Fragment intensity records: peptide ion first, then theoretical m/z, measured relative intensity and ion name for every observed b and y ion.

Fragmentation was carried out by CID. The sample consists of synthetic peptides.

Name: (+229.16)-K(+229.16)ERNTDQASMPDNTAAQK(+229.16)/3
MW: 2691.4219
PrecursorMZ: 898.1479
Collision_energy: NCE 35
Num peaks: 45
358.739 32 b2++
374.232 11 y5++
376.276 107 y1
436.790 21 b3++
488.767 32 y7++
493.811 21 b4++
504.334 97 y2
537.293 32 y8++
544.335 11 b5++
575.371 140 y3
587.428 21 b1
601.848 999 b6++
602.813 161 y9++
646.409 129 y4
665.878 161 b7++
681.848 21 y11++
701.396 86 b8++
716.471 140 b2
744.912 344 b9++
745.877 54 y12++
747.456 129 y5
803.391 763 y13++
810.432 569 b10++
853.914 172 y14++
858.959 215 b11++
861.499 451 y6
872.572 43 b3
910.936 11 y15++
916.472 559 b12++
973.494 107 b13++
976.526 21 y7
986.615 21 b4
988.987 118 y16++
1024.018 43 b14++
1053.508 43 y17++
1073.579 516 y8
1087.662 43 b5
1095.055 21 b16++
1159.084 86 b17++
1202.689 75 b6
1204.619 54 y9
1291.651 21 y10
1330.748 21 b7
1490.747 118 y12
1619.858 54 b10

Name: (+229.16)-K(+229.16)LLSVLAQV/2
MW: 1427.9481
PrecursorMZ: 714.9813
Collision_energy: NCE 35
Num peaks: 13
246.145 10 y2
450.818 70 b4++
500.352 160 b5++
556.894 460 b6++
587.428 20 b1
592.413 390 b7++
656.442 999 b8++
700.512 10 b2
813.596 40 b3
900.628 30 b4
999.697 70 b5
1112.781 80 b6
1183.818 110 b7

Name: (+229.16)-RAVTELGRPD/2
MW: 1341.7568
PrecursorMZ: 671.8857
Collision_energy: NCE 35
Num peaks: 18
231.098 30 y2
386.271 60 b1
387.199 20 y3
393.737 30 b5++
443.735 10 y8++
444.220 10 y4
450.279 20 b6++
457.308 20 b2
479.254 50 y9++
557.304 999 y5
605.367 110 b9++
657.424 30 b4
786.467 220 b5
787.394 100 y7
886.463 30 y8
899.551 30 b6
956.573 50 b7
957.500 160 y9

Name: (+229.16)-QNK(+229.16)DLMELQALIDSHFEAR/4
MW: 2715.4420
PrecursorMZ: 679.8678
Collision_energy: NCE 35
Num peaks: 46
246.156 100 y2
261.637 10 y4++
330.167 50 y5++
373.683 80 y6++
375.199 40 y3
415.268 30 b3++
431.196 60 y7++
472.272 10 b2
472.782 200 b4++
487.738 60 y8++
510.263 10 y13+++
522.267 180 y4
529.324 210 b5++
544.280 170 y9++
553.943 20 y14+++
579.799 60 y10++
591.638 20 y15+++
594.844 150 b6++
629.980 30 y16+++
643.828 40 y11++
659.365 999 b7++
700.370 40 y12++
715.908 160 b8++
732.401 70 b15+++
746.358 160 y6
749.066 30 y17+++
764.891 30 y13++
779.937 390 b9++
781.424 130 b16+++
787.081 40 y18+++
815.455 430 b10++
824.438 500 b17+++
829.530 10 b3
830.412 20 y14++
848.117 50 b18+++
861.385 320 y7
871.997 370 b11++
886.954 50 y15++
928.539 70 b12++
944.557 20 b4
974.469 230 y8
986.053 60 b13++
1029.569 70 b14++
1057.641 10 b5
1087.553 60 y9
1158.590 50 y10

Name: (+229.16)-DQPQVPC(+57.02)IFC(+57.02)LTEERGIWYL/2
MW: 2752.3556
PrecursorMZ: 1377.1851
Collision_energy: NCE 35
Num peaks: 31
473.256 170 b2
570.308 30 b3
698.367 410 b4
797.435 500 b5
807.451 100 y6
894.488 10 b6
936.494 160 y7
978.971 10 y15++
1052.014 70 b15++
1054.519 40 b7
1065.536 40 y8
1080.524 80 b16++
1137.066 190 b17++
1141.061 30 y18++
1166.584 90 y9
1167.603 90 b8
1205.090 10 y19++
1230.106 260 b18++
1279.668 60 y10
1311.638 270 b19++
1314.671 70 b9
1439.699 100 y11
1474.702 30 b10
1586.767 130 y12
1587.786 110 b11
1688.834 20 b12
1699.851 40 y13
1817.876 50 b13
1859.882 30 y14
1946.919 40 b14
1956.935 999 y15

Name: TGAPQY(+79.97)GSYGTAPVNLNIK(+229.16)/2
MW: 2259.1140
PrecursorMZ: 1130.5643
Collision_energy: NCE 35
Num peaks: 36
376.276 230 y1
455.225 20 b5
489.360 30 y2
599.871 40 y9++
603.403 70 y3
698.255 70 b6
709.914 30 y11++
716.487 90 y4
753.430 10 y12++
755.276 40 b7
781.941 40 y13++
830.530 250 y5
842.308 70 b8
903.455 40 y14++
929.598 80 y6
967.485 80 y15++
1005.371 180 b9
1016.011 599 y16++
1026.651 999 y7
1051.530 320 y17++
1062.393 100 b10
1080.040 190 y18++
1163.441 40 b11
1198.736 270 y9
1234.478 180 b12
1255.757 330 y10
1331.530 20 b13
1418.820 110 y11
1430.599 70 b14
1505.853 80 y12
1544.642 50 b15
1562.874 100 y13
1657.726 60 b16
1771.769 60 b17
1805.904 50 y14
1884.853 110 b18

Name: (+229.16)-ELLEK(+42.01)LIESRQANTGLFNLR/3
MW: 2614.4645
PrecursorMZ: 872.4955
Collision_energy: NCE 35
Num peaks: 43
288.203 20 y2
331.703 50 y5++
359.213 150 b1
360.214 30 y6++
402.246 30 y3
442.768 90 b5++
472.297 150 b2
499.310 30 b6++
549.314 60 y4
555.852 10 b7++
585.381 130 b3
645.357 20 y11++
662.398 30 y5
688.873 999 y12++
714.424 210 b4
719.420 110 y6
741.940 110 b10++
753.395 60 y13++
805.969 50 b11++
809.937 50 y14++
820.468 90 y7
841.488 110 b12++
866.479 80 y15++
884.529 240 b5
898.509 130 b13++
934.510 110 y8
949.033 30 b14++
951.531 420 y16++
977.544 270 b15++
997.613 270 b6
1005.548 110 y9
1016.053 190 y17++
1034.086 240 b16++
1072.595 240 y18++
1107.620 150 b17++
1110.697 150 b7
1129.137 400 y19++
1133.606 140 y10
1164.642 240 b18++
1221.184 100 b19++
1239.740 200 b8
1326.772 20 b9
1376.739 10 y12

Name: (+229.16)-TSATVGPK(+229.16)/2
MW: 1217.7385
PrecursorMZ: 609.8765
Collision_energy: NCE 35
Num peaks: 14
331.218 180 b1
376.276 200 y1
418.250 170 b2
473.328 460 y2
489.287 260 b3
530.350 999 y3
590.335 460 b4
629.418 300 y4
689.403 519 b5
730.466 360 y5
746.425 370 b6
801.503 180 y6
843.477 20 b7
888.535 360 y7